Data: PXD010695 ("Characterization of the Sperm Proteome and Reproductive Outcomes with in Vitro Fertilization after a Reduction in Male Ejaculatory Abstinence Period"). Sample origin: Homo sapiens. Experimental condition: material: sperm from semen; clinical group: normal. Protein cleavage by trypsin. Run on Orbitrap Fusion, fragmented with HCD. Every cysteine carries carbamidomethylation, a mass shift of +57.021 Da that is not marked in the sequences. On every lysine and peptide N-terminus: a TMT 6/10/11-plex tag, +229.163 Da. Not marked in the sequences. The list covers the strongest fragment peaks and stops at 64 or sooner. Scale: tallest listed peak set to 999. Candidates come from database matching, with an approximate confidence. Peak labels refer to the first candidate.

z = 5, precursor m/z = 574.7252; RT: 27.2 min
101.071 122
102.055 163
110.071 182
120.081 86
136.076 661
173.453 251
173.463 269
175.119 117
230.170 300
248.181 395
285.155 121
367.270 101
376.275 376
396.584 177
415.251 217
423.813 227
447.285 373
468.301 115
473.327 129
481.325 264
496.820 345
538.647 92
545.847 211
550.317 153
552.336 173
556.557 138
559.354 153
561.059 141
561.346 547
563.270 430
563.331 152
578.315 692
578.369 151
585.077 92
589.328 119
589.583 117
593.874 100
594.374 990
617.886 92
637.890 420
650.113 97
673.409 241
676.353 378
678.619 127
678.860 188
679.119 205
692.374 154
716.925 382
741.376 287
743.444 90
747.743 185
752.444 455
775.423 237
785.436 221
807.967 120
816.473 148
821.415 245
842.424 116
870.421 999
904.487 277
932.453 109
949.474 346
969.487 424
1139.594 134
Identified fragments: 376.275 is y1, 367.270 is y2^2+, 423.813 is y3^2+, 481.325 is y4^2+, 545.847 is y5^2+, 594.374 is y6^2+, 396.584 is y6^3+, 637.890 is y7^2+, 673.409 is y8^2+, 716.925 is y9^2+, 752.444 is y10^2+, 816.473 is y11^2+, 415.251 is b2, 578.315 is b3, 741.376 is b4, 870.421 is b5, 969.487 is b6, 1139.594 is b8, 743.444 is y10-18^2+, 807.967 is y11-17^2+, 550.317 is a3, 842.424 is a5, 285.155 is internal GVQ, 101.071 is immonium Q, 102.055 is immonium E, 136.076 is immonium Y, 230.170 is intact tag
Match: ANYYEVLGVQASASPEDIKK (firm, 99%)
Calculated mass: 2868.5842 Da
Mass error: +1.9 ppm
Intensity explained: 53%
Bonds covered: 17 of 19
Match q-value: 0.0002
Protein: DnaJ homolog subfamily B member 8 (DNAJB8, Q8NHS0)
Position in protein: 2-21
Protein's organism: Homo sapiens
Measured neutral mass: 2868.590 Da
Probable second peptide in the scan: AM(+15.99)DLVQEEFLQR/3 at m/z 575.30, with 175.119 is y1, 563.270 is b3, 563.331 is y4, 676.353 is b4, 692.374 is y5, 775.423 is b5, 821.415 is y6, 949.474 is y7